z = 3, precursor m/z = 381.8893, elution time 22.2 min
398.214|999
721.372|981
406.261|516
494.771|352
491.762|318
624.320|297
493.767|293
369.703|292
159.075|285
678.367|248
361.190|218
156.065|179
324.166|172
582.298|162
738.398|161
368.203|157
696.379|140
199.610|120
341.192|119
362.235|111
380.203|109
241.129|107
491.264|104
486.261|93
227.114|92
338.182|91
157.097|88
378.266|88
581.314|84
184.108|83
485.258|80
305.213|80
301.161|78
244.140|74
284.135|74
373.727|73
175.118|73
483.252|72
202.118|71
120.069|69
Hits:
  [+304.2071]-TPSRPGS[-18.0106]R: good
Mods: a TMTpro tag on the N-terminus and dehydration on S7 | Calculated mass: 1142.6481 Da | Precursor error: -1.8 ppm | Backbone bonds with an ion: 5 of 7 | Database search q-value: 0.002 | Protein match: Dystonin (DST, Q03001) | Precursor neutral mass: 1142.646 Da | Residues whose order the peaks leave open: P2-R4
Peak labels: 175.118 y1+ +R; 244.140 y2+ +S[-18.0106]; 301.161 y3+ +G; 398.214 y4+ +P; 199.610 y4++; 738.398 y7+ +PSR; 369.703 y7++; 406.261 b1+ +[+304.2071]-T; 373.727 b4++ +PSR; 227.114 y2-NH3+; 284.135 y3-NH3+; 380.203 y4-H2O+; 624.320 y6-NH3+; 721.372 y7-NH3+; 361.190 y7-NH3++; 378.266 a1+; 341.192 PSR internal; 305.213 tag ion

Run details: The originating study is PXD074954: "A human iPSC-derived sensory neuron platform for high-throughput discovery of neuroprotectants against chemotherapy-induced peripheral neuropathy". Source species: Homo sapiens. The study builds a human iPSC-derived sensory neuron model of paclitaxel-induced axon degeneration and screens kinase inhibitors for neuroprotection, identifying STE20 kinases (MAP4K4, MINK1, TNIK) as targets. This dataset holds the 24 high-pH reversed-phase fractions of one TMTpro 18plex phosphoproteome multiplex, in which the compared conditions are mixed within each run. Experimental condition: run type: fraction series; extract: Fe-NTA phosphopeptide enrichment; fraction: 23. The proteins underwent trypsin digestion. Peptides were fragmented with HCD and the spectra were recorded on Orbitrap Ascend.